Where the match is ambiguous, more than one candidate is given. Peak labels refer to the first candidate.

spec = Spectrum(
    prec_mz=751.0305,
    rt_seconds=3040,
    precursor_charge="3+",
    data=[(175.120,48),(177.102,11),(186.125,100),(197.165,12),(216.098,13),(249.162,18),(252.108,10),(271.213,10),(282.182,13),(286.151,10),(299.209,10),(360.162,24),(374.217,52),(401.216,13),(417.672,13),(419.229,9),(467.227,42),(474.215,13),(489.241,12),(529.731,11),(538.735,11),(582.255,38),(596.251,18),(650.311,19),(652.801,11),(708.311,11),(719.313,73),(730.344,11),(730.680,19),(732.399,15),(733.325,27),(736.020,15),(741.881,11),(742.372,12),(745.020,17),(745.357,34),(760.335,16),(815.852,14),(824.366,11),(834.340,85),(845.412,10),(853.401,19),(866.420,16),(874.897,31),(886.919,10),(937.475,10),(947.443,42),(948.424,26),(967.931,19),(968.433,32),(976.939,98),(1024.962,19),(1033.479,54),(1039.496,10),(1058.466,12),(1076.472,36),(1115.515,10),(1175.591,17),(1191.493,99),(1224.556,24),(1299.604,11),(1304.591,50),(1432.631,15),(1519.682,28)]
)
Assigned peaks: y_1 +R 175.120, y_3 +YE 467.227, y_4 +D 582.255, y_5 +H 719.313, y_5^2+ 360.162, y_6 +D 834.340, y_6^2+ 417.672, y_7^2+ +I 474.215, y_8 +E 1076.472, y_8^2+ 538.735, y_9 +D 1191.493, y_9^2+ 596.251, y_10 +I 1304.591, y_10^2+ 652.801, y_11 +Q 1432.631, y_12 +S 1519.682, y_12^2+ 760.335, y_13^2+ +Q 824.366, y_14^2+ +T 874.897, y_15^2+ +F 948.424, y_16^2+ +G 976.939, y_17^2+ +L 1033.479, b_2 +K[Carbamidomethyl]L 299.209, b_6 732.399, b_10 1175.591, y_2-H2O 286.151, y_8-H2O 1058.466, y_8-H2O^2+ 529.731, y_11-NH3^2+ 708.311, y_13-NH3^2+ 815.852, y_16-H2O^2+ 967.931, y_16-NH3^2+ 968.433, y_17-NH3^2+ 1024.962, b_2-NH3 282.182, b_7-H2O^2+ 401.216, a_2 271.213, precursor-H2O^3+ 745.020, precursor-NH3^3+ 745.357, internal QS 216.098, internal LGFT 419.229
Match: K[Carbamidomethyl]LGFTQSQIDEIDHDYER (prob. 0.55) / [Carbamidomethyl]-KLGFTQSQIDEIDHDYER (prob. 0.30)
Same sequence; the site is what is uncertain.
Taxon: Homo sapiens

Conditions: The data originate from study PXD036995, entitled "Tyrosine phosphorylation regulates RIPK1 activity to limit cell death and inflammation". The sample analysed here came from Homo sapiens. Recorded for this sample: strain: HEK293T; material: cells; genotype: overexpression of Flag-tagged human RIPK1; treatment: anti-Flag pull-down of Flag-RIPK1; extract: anti-Flag immunoprecipitate, in-gel tryptic digest. Digestion enzyme: trypsin. MS/MS on Orbitrap Fusion, fragmentation by HCD.